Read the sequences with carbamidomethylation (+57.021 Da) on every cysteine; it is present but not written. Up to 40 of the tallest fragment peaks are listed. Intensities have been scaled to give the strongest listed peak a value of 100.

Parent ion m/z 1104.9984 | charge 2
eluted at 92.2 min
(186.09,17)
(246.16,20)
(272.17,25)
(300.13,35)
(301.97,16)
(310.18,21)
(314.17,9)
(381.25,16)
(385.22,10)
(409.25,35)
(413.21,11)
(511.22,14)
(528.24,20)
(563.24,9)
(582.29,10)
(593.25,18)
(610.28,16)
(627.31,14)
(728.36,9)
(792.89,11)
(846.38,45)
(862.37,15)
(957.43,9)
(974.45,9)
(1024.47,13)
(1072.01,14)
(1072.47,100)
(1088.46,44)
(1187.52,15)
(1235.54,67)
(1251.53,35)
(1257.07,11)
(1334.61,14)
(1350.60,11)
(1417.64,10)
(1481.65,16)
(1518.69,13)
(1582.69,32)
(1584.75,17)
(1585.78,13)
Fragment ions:
m/z 272.17: y2 +PR
m/z 563.24: y4 +CM
m/z 846.38: y6 +PW
m/z 1072.47: y8 +PE
m/z 1235.54: y9 +Y
m/z 1334.61: y10 +V
m/z 1481.65: y11 +M[Oxidation]
m/z 1582.69: y12 +T
m/z 186.09: b2 +AN
m/z 300.13: b3 +N
m/z 413.21: b4 +L
m/z 528.24: b5 +D
m/z 627.31: b6 +V
m/z 728.36: b7 +T
m/z 974.45: b9 +M[Oxidation]V
m/z 1417.64: y11-CH4SO
m/z 1518.69: y12-CH4SO
m/z 511.22: b5-NH3
m/z 610.28: b6-NH3
m/z 957.43: b9-NH3
m/z 385.22: a4
Ranking:
1. ANNLDVTM[Oxidation]VYPEPWCMPR, near certain
PTMs: oxidation on M8
Formula: C96H145N25O29S3
Monoisotopic mass: 2207.9802 Da
Precursor error: +0.9 ppm
Share of listed intensity explained: 59%
Cleavages seen: 12 of 17
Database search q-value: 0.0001
Neutral mass: 2207.982 Da
Residues the ladder does not order: A1-N2, P11-E12, P13-W14, C15-M16, P17-R18

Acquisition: The sample analysed here came from Arabidopsis thaliana. Sample conditions: strain: Columbia-0; genotype: wild type. Proteins were digested with trypsin. For these measurements the instrument was Q Exactive HF and fragmentation was done by HCD.